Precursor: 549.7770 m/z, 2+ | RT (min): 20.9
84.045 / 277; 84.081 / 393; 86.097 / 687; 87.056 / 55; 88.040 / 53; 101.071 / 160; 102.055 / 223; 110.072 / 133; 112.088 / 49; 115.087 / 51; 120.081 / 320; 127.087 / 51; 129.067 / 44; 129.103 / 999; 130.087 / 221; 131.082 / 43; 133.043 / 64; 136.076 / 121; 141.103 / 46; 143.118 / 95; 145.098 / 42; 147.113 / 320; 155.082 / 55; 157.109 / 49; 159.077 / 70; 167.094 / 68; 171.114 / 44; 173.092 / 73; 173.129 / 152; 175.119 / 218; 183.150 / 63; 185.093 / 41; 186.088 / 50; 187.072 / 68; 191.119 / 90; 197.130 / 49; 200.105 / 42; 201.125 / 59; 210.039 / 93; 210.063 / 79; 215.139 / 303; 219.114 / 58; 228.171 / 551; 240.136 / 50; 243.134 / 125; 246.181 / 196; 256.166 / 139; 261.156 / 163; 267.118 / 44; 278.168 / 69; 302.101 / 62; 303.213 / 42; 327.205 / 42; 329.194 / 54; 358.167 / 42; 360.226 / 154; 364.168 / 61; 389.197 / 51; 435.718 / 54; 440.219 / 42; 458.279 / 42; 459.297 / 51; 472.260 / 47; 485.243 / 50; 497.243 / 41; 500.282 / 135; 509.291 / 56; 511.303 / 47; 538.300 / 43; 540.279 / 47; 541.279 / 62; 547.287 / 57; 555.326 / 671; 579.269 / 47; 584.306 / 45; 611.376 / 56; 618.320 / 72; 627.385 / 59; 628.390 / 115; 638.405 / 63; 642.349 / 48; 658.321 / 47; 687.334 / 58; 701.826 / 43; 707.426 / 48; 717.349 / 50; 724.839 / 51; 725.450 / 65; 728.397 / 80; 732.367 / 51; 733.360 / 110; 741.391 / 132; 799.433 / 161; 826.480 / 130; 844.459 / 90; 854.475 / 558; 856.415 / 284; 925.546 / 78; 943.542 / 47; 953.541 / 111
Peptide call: LEDGEPPVSR
Confidence in the match: confident
Next best: nothing close
Modifications: none
Calculated mass: 1097.5353 Da
Error: +3.8 ppm
Fragment ions:
| m/z | ion |
|---|---|
| 84.045 | imm. E-H2O |
| 86.097 | imm. L/I |
| 88.040 | imm. D |
| 102.055 | imm. E |
| 112.088 | imm. R-NH3 |
| 157.109 | y(1)-H2O |
| 175.119 | y(1) |
| 215.139 | a(2) |
| 243.134 | b(2) |
| 278.168 | y(5)(2+) |
| 302.101 | internal EDG |
| 358.167 | b(3) |
| 458.279 | y(4) |
| 538.300 | y(5)-NH3 |
| 555.326 | y(5) |
| 741.391 | y(7) |
| 856.415 | y(8) |

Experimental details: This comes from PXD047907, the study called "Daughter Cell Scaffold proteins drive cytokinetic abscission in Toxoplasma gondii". Sample: Toxoplasma gondii GT1. Recorded for this sample: material: tachyzoites. Enzyme used for proteolysis: trypsin. Data acquired on Q Exactive.